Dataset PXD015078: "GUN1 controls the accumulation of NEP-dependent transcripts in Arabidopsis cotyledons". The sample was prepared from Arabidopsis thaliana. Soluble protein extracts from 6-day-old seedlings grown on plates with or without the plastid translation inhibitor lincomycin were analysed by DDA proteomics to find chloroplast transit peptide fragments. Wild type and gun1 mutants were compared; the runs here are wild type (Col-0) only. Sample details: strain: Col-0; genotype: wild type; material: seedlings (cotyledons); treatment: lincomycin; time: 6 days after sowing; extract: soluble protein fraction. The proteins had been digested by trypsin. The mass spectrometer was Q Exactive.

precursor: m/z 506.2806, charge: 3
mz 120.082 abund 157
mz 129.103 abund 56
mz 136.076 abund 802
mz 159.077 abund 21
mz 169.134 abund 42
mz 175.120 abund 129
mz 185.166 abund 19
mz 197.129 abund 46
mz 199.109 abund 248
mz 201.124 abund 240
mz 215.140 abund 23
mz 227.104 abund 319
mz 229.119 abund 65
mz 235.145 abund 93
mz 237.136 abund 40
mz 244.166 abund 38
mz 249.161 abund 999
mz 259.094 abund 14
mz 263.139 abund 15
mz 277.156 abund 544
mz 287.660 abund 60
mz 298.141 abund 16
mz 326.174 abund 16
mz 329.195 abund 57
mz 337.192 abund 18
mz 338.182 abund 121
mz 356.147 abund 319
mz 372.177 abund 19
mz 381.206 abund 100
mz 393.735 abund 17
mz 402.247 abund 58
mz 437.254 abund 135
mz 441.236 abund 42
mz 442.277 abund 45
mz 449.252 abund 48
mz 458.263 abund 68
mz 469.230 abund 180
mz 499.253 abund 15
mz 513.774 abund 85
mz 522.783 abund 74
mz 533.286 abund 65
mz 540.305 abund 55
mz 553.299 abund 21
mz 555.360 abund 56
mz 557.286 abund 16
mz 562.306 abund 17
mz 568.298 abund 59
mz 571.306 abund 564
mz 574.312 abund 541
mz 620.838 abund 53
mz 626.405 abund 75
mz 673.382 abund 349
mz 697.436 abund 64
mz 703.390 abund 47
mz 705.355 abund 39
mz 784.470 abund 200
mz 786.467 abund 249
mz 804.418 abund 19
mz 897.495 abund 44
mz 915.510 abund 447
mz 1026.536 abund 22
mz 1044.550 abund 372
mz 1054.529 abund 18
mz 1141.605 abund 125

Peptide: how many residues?
It contains 12 residues.

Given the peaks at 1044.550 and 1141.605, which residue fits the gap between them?
For a gap of 97.055, the match is proline (P), with residue mass 97.053.

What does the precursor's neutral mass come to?
It is 1515.820 Da, since (m/z − 1.00728) × 3 gives that value.

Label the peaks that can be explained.
a2 249.161
imm. Y 136.076
y9^2 571.306
b2 277.156
y4 574.312
y7 915.510
y8 1044.550
y5 673.382
internal PE 227.104
internal PEE 356.147
y6 786.467
internal PE-CO 199.109
internal PEEL 469.230
y3 437.254
y1 175.120
y9 1141.605
y2 338.182
y9^3 381.206
internal YV-CO 235.145
y8-H2O^2 513.774
y8^2 522.783
y7^2 458.263
y4^2 287.660
internal PEELV 568.298
y10^2 620.838
y7-H2O^2 449.252
internal VP 197.129
y7-H2O 897.495
internal VP-CO 169.134
internal VH 237.136
internal PEELVH 705.355
y8-H2O 1026.536
internal EEL 372.177
y5^2 337.192
y9-H2O^2 562.306
y6^2 393.735
y4-NH3 557.286
internal VPE 326.174
internal YV 263.139
internal EE 259.094

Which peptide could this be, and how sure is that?
LYVPEELVHVYR
Conf.: high
Alternatives: n/a